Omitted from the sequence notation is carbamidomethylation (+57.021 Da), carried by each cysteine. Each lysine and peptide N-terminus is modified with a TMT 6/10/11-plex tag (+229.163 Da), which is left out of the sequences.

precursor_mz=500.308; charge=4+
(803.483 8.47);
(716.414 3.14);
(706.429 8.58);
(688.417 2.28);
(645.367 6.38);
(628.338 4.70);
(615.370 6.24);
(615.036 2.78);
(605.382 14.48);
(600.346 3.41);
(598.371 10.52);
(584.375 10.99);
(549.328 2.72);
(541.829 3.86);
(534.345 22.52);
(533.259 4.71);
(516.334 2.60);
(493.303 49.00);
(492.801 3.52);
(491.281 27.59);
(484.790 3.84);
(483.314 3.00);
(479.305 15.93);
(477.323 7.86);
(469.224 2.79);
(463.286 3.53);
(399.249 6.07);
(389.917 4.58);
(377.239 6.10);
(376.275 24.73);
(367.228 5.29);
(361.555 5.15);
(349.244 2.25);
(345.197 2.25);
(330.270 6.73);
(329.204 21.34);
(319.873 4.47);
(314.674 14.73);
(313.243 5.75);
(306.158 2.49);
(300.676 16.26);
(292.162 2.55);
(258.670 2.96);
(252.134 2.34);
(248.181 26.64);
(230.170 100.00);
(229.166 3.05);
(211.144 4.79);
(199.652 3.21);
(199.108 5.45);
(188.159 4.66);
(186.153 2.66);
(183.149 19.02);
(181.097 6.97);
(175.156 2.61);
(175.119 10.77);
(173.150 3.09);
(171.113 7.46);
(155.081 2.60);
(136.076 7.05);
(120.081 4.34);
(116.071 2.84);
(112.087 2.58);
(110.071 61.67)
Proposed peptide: FNHKPLPTAGTK
P(correct): 0.99
Modifications: only the fixed ones | Calculated monoisotopic mass: 1997.2031 Da | Matched intensity: 72% | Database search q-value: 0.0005 | Measured neutral mass: 1997.203 Da | Order not shown by the fragments: none
Labelled peaks:
  110.071 imm(H)
  120.081 imm(F)
  171.113 int(PT-CO)
  181.097 int(PT-H2O)
  183.149 int(PL-CO)
  199.108 int(PT)
  211.144 int(PL)
  230.170 intact tag
  258.670 y3-H2O 2+
  306.158 b3-NH3 2+
  314.674 b3 2+
  329.204 b4 3+
  349.244 a1
  361.555 b5 3+
  376.275 y1
  377.239 b1
  399.249 b6 3+
  463.286 a2
  477.323 y2
  484.790 b4-NH3 2+
  491.281 b2
  493.303 b4 2+
  516.334 y3-H2O
  534.345 y3
  541.829 b5 2+
  598.371 b6 2+
  600.346 a3
  605.382 y4
  628.338 b3
  688.417 y5-H2O
  706.429 y5
  803.483 y6

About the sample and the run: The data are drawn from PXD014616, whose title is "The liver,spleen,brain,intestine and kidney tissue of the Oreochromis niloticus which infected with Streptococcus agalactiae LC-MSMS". Organism(s): Oreochromis niloticus niloticus. Digestion enzyme: trypsin. The mass spectrometer used was Q Exactive, with HCD as the fragmentation method.